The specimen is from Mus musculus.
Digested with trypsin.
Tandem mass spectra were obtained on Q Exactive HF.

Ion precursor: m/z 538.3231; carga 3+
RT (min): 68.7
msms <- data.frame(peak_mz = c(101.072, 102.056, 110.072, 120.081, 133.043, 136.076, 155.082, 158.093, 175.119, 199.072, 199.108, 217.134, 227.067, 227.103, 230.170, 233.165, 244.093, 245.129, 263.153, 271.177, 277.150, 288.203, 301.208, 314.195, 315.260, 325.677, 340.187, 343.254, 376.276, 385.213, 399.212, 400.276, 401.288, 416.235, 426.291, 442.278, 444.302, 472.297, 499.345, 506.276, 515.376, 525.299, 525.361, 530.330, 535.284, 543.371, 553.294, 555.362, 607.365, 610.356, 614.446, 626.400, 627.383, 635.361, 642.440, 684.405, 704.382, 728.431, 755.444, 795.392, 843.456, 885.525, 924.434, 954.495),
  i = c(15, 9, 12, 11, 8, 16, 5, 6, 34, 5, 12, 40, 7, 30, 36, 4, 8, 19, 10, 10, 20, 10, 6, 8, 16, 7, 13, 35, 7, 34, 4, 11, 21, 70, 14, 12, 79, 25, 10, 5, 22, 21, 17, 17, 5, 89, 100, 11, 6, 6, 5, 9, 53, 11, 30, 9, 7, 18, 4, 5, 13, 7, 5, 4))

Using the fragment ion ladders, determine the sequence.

For the precursor at m/z 538.3231 in charge state 3+, the neutral mass is 1611.947 Da.

y fragments, read from the C-terminus, starting with one water and one proton (19.018):
y1 175.119: +156.101 = R
y2 288.203: +113.084 = L/I
y3 401.288: +113.085 = L/I
y4 530.330: +129.042 = E
y5 627.383: +97.053 = P
y6 728.431: +101.048 = T
y7 843.456: +115.025 = D
From the final y ion to the whole peptide (MH+): 769.50 = residues left unassigned

Reading the b ions from the N-terminus, with a proton (1.007) as the start:
b1 343.254: +342.247 = L/I with the terminal +229.16
b2 444.302: +101.048 = T
b3 543.371: +99.069 = V
b4 642.440: +99.069 = V
b6 885.525: +243.085 = a gap (could be D + Q, or E + N, or G + W, in either order)

b 642.440 plus y 843.456 differs from the neutral mass plus two protons by 128.07 = Q

Record: peptide (tmt)-ITVVQDTPEILR, matched; mass 1611.940 Da, calculated. The steps do not tell L from I, so the letters chosen there are not shown by the ladders.

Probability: 0.99
Interpreted peaks:
immonium Q 101.072
immonium E 102.056
y1-NH3 158.093
y1 175.119
int TP 199.108
int PE 227.103
tag ion 230.170
int QD 244.093
y2-NH3 271.177
y2 288.203
y5++ 314.195
a1 315.260
int PEI 340.187
b1 343.254
y3 401.288
b2-H2O 426.291
b2 444.302
a3 515.376
b3-H2O 525.361
y4 530.330
b3 543.371
y5-NH3 610.356
a4 614.446
y5 627.383
b4 642.440
y6 728.431
y7 843.456
b6 885.525
y8-NH3 954.495